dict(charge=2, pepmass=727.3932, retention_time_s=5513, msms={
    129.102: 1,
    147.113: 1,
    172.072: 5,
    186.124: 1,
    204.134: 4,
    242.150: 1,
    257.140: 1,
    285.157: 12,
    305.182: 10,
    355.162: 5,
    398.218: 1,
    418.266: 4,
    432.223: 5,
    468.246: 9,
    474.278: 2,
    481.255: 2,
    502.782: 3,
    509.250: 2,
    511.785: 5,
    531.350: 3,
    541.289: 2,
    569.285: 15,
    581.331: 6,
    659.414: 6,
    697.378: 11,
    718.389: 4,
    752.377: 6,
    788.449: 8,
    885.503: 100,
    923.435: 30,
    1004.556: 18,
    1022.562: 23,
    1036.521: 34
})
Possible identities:
- [Carbamyl]-QLFHPEQLITGK (70%)
- [Carbamyl]-QIFHPEQLITGK (20%)
These differ only by I and L, which have the same mass.
Observed mass: 1452.772 Da
What each peak is for the leading candidate:
  129.10 y1-H2O
  147.11 y1
  172.07 b1
  186.12 y2-H2O
  204.13 y2
  242.15 int(QL)
  285.16 b2
  305.18 y3
  355.16 int(PEQ)
  398.22 int(LFH)
  418.27 y4
  432.22 b3
  468.25 int(PEQL)
  502.78 y9-H2O^2+
  511.79 y9^2+
  531.35 y5
  541.29 a4
  569.29 b4
  581.33 int(PEQLI)
  659.41 y6
  718.39 precursor-H2O^2+
  788.45 y7
  885.50 y8
  923.44 b7
  1004.56 y9-H2O
  1022.56 y9
  1036.52 b8

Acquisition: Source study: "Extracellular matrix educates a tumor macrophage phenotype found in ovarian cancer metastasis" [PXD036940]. The sample was obtained from Homo sapiens. Decellularized tissue sections; ECM enriched, solubilized in 8 M urea, reduced, alkylated, Lys-C and trypsin digested; label-free nanoUPLC-MS/MS (Orbitrap), Mascot search. Cleaved with trypsin. The experiment used Q Exactive as its mass spectrometer.